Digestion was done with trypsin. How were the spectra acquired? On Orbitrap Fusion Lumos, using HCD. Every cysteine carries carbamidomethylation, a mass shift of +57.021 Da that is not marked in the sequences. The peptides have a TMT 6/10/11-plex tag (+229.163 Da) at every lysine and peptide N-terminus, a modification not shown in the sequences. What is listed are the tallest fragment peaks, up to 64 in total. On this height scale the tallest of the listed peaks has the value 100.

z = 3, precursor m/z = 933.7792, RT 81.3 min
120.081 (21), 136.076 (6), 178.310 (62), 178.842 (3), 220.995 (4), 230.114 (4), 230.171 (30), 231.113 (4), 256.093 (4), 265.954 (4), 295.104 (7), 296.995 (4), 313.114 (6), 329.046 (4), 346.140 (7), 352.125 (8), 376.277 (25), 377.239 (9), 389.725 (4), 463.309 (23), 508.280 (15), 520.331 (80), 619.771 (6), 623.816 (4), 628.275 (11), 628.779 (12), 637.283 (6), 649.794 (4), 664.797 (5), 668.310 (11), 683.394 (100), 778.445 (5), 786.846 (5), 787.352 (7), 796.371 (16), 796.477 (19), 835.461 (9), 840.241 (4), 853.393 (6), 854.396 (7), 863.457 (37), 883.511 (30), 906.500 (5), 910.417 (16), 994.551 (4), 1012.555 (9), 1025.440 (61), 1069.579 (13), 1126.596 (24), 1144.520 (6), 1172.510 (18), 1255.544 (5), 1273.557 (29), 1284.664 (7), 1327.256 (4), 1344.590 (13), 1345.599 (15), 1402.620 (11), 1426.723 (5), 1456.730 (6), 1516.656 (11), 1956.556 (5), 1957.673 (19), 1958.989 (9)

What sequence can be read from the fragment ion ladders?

Given a precursor m/z of 933.7792 and a charge of 3+, the neutral mass equals 2798.316 Da.

Reading from the C-terminal end, the y series starts at water plus a proton (19.018):
y1 376.277: +357.259 = K(+229.16)
y2 463.309: +87.032 = S
y3 520.331: +57.022 = G
y4 683.394: +163.063 = Y
y5 796.477: +113.083 = L/I
y6 883.511: +87.034 = S
y7 1012.555: +129.044 = E
y8 1069.579: +57.024 = G
y9 1126.596: +57.017 = G
y11 1284.664: +158.068 = maybe A + S, or G + T; order not shown
MH+ - last y ion: 1514.66 = a stretch of undetermined residues

Beginning at a proton (1.007), read the b ions from the N-terminus:
b1 377.239: +376.232 = F with the terminal +229.16
b2 508.280: +131.041 = M
b3 668.310: +160.030 = C(+57.02)
b4 796.371: +128.061 = Q
b5 853.393: +57.022 = G
b6 910.417: +57.024 = G
b7 1025.440: +115.023 = D
b8 1172.510: +147.070 = F
b9 1273.557: +101.047 = T
b10 1344.590: +71.033 = A

Given the precursor mass, the b ion at 1344.590 and the y ion at 1284.664 break bonds that are 171.08 apart: maybe G + N; order not shown

Partial sequence: FMCQGGDFTA<gap 171.08><gap 158.068>GGESLYGSK. L is written for L/I.

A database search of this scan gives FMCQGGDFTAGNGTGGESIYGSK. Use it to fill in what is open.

GN weighs 171.064, for the gap of 171.08.
GT weighs 158.069, for the gap of 158.068.
The whole peptide comes to 2798.305 Da, against 2798.316 measured.

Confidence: 0.99
Assignments: 376.277 y1, 463.309 y2, 520.331 y3, 683.394 y4, 796.477 y5, 883.511 y6, 1012.555 y7, 1069.579 y8, 1126.596 y9, 1284.664 y11, 377.239 b1, 508.280 b2, 668.310 b3, 796.371 b4, 853.393 b5, 910.417 b6, 1025.440 b7, 1172.510 b8, 1273.557 b9, 1344.590 b10, 994.551 y7-H2O, 1255.544 b9-H2O, 1144.520 a8, 230.114 internal-TAG, 120.081 imm(F), 136.076 imm(Y), 230.171 intact tag, 1345.599 b10 M+1